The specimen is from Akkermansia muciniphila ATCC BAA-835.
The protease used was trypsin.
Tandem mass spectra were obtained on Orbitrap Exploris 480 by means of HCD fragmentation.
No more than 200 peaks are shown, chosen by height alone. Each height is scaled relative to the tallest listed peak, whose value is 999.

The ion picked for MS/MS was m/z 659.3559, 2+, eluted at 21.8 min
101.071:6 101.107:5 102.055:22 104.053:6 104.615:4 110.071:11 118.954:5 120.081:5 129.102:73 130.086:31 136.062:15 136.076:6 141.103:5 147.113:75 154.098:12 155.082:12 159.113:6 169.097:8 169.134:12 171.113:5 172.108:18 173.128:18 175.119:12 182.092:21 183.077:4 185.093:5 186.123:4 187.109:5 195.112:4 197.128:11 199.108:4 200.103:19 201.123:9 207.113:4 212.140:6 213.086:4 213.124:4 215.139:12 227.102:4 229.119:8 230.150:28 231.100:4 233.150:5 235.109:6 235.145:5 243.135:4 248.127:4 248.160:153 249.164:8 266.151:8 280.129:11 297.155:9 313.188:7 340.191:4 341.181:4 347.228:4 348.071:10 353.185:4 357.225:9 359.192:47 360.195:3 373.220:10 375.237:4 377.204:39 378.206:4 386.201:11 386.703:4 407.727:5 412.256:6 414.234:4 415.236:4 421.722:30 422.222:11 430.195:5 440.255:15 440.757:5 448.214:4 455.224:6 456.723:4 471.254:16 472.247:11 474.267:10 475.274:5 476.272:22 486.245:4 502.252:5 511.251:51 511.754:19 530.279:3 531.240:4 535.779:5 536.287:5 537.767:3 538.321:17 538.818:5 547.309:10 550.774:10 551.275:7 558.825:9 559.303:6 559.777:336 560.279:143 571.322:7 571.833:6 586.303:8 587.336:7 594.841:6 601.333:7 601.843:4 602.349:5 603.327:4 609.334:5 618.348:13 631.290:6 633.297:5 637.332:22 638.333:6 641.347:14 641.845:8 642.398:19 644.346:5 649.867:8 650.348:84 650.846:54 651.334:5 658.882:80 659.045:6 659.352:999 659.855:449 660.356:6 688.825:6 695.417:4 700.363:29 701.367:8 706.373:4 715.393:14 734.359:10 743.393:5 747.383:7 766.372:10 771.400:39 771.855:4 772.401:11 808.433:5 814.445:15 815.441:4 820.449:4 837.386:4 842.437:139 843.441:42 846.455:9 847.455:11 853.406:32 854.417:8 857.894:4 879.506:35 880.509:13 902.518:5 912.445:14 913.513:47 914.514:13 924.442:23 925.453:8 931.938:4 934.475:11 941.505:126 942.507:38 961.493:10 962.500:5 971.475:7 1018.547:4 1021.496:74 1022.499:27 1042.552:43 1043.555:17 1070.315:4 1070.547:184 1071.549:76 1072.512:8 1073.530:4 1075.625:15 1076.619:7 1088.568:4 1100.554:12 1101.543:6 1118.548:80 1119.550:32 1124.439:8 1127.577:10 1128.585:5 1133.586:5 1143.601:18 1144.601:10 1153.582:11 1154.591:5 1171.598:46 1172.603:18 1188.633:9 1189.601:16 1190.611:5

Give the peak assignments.
659.352 -> precursor(2+), 659.855 -> precursor(2+) M+1, 1070.547 -> b10, 248.160 -> y2, 842.437 -> b8, 941.505 -> b9, 650.348 -> precursor-18(2+), 1071.549 -> b10 M+1, 147.113 -> y1, 129.102 -> y1-18, 650.846 -> precursor-18(2+) M+1, 359.192 -> y3-18, 913.513 -> a9, 1171.598 -> b11, 1042.552 -> a10, 843.441 -> b8 M+1, 377.204 -> y3, 771.400 -> b7, 942.507 -> b9 M+1, 130.086 -> y1-17, 421.722 -> b8(2+), 700.363 -> b6, 230.150 -> y2-18, 102.055 -> immonium E, 476.272 -> y4, 1172.603 -> b11 M+1, 173.128 -> a2, 1143.601 -> a11, 1043.555 -> a10 M+1, 471.254 -> b9(2+), 814.445 -> a8, 914.514 -> a9 M+1, 618.348 -> y6, 1100.554 -> y10-17, 386.201 -> b7(2+), 1153.582 -> b11-18, 422.222 -> b8(2+) M+1, 772.401 -> b7 M+1, 472.247 -> b4, 547.309 -> y5, 1144.601 -> a11 M+1, 201.123 -> b2, 846.455 -> y8, 357.225 -> b3, 586.303 -> b11(2+), 249.164 -> y2 M+1, 229.119 -> int VE, 701.367 -> b6 M+1, 747.383 -> y7, 571.322 -> b5, 660.356 -> precursor(2+) M+2, 455.224 -> b4-17, 535.779 -> b10(2+), 101.107 -> immonium K, 1154.591 -> b11-18 M+1, 171.113 -> int AV, 231.100 -> int ET, 386.703 -> b7(2+) M+1, 378.206 -> y3 M+1, 213.086 -> int ET-18, 530.279 -> y5-17, 360.195 -> y3-18 M+1

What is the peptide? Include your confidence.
{"SIRDVEAAVETK": "99%"}

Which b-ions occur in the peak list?
b2, b3, b4, b5, b6, b7, b8, b9, b10 and b11.

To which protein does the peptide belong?
Uncharacterized protein (Amuc_0574, B2UPD4), residues 66 to 77.